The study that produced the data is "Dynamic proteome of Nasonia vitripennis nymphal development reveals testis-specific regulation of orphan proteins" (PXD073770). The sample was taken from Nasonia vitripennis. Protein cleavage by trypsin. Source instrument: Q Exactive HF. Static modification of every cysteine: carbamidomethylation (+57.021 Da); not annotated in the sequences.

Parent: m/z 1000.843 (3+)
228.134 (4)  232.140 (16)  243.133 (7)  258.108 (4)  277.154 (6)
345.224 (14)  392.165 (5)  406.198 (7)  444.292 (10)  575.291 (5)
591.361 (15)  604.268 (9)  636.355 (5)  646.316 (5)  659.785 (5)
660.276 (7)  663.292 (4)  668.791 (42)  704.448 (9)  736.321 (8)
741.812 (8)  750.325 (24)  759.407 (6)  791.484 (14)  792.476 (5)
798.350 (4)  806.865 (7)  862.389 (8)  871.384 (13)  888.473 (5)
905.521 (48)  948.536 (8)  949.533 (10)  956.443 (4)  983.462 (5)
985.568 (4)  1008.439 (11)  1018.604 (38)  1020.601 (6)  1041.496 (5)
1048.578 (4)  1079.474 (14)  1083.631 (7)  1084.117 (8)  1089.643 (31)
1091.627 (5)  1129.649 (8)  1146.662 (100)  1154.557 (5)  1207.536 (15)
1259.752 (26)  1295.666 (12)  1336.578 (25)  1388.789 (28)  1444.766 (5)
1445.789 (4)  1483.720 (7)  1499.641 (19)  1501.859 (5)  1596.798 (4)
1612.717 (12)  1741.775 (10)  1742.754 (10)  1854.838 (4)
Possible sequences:
1) NSGSFTREEAQEYIEIGAINSLFVLGR [99%]
PTMs: none
Elemental formula: C132H206N36O44
Share of listed intensity explained: 79%
Backbone bonds with an ion: 17 of 26
From protein: ATP-citrate synthase (100119651, A0A7M7H182)
Location: 1026-1052
Observed mass: 2999.507 Da
Order not fixed by the main ion series: N1-E9, G26-R27
Fragment matches:
| m/z | ion |
|---|---|
| 232.140 | y2 |
| 345.224 | y3 |
| 444.292 | y4 |
| 591.361 | y5 |
| 704.448 | y6 |
| 791.484 | y7 |
| 905.521 | y8 |
| 1018.604 | y9 |
| 1089.643 | y10 |
| 1146.662 | y11 |
| 1259.752 | y12 |
| 1388.789 | y13 |
| 1501.859 | y14 |
| 1008.439 | b9 |
| 1079.474 | b10 |
| 1207.536 | b11 |
| 604.268 | b11++ |
| 1336.578 | b12 |
| 668.791 | b12++ |
| 1499.641 | b13 |
| 750.325 | b13++ |
| 1612.717 | b14 |
| 806.865 | b14++ |
| 1741.775 | b15 |
| 871.384 | b15++ |
| 1854.838 | b16 |
| 956.443 | b17++ |
| 659.785 | b12-H2O++ |
| 660.276 | b12-NH3++ |
| 741.812 | b13-NH3++ |
| 798.350 | b14-NH3++ |
| 862.389 | b15-H2O++ |
| 228.134 | internal IN |
| 243.133 | internal IE |
| 258.108 | internal QE |
| 277.154 | internal YI |
| 406.198 | internal EYI |